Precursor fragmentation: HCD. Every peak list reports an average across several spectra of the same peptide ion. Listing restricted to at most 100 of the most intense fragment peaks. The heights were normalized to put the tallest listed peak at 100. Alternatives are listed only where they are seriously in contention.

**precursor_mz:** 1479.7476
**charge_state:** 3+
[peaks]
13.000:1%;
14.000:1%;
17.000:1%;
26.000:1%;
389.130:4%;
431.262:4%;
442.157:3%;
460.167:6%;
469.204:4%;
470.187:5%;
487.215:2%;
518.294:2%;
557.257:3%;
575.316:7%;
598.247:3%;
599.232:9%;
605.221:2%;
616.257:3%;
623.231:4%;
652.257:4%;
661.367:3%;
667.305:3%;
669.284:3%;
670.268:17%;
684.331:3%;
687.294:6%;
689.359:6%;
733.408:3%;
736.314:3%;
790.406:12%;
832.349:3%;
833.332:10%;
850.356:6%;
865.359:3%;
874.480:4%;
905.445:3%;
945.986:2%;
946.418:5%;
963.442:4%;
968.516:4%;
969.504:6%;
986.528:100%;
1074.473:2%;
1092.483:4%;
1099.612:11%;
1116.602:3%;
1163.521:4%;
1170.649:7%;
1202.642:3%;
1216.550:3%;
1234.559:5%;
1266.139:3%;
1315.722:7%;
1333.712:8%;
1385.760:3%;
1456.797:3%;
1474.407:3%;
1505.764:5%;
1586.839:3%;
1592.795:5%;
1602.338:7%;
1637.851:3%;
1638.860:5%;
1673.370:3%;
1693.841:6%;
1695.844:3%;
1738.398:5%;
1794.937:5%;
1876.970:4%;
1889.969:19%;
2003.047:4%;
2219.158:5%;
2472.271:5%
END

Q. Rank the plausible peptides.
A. QVSGDEAYLEAAPLAELHAPAGMILPVTSGDYAIPVTNGSGAVGK (confidence 99%)

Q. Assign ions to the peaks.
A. 389.130 [internal SGDE], 431.262 [y5], 469.204 [b5-H2O], 470.187 [b5-NH3], 487.215 [b5], 518.294 [y6], 557.257 [internal PVTSGD], 575.316 [y7], 598.247 [b6-H2O], 599.232 [b6-NH3], 616.257 [b6], 661.367 [internal PLAELH], 669.284 [b7-H2O], 670.268 [b7-NH3], 687.294 [b7], 689.359 [y8], 790.406 [y9], 832.349 [b8-H2O], 833.332 [b8-NH3], 850.356 [b8], 946.418 [b9-NH3], 963.442 [b9], 968.516 [y11-H2O], 969.504 [y11-NH3], 986.528 [y11], 1074.473 [b10-H2O], 1092.483 [b10], 1099.612 [y12], 1163.521 [b11], 1170.649 [y13], 1216.550 [b12-H2O], 1234.559 [b12], 1266.139 [b25-NH3^2], 1333.712 [y14], 1505.764 [y16], 1592.795 [y17], 1602.338 [y33^2], 1637.851 [y34^2], 1673.370 [y35^2], 1693.841 [y18], 1889.969 [y20], 2003.047 [y21], 2472.271 [y26]

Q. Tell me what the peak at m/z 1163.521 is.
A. The peak at m/z 1163.521 is the ion b11, which here means the first 11 residues (QVSGDEAYLEA), charge 1+.

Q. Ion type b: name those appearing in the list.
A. b5, b6, b7, b8, b9, b10, b11 and b12.

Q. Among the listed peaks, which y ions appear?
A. y5, y6, y7, y8, y9, y11, y12, y13, y14, y16, y17, y18, y20, y21, y26, y33, y34 and y35.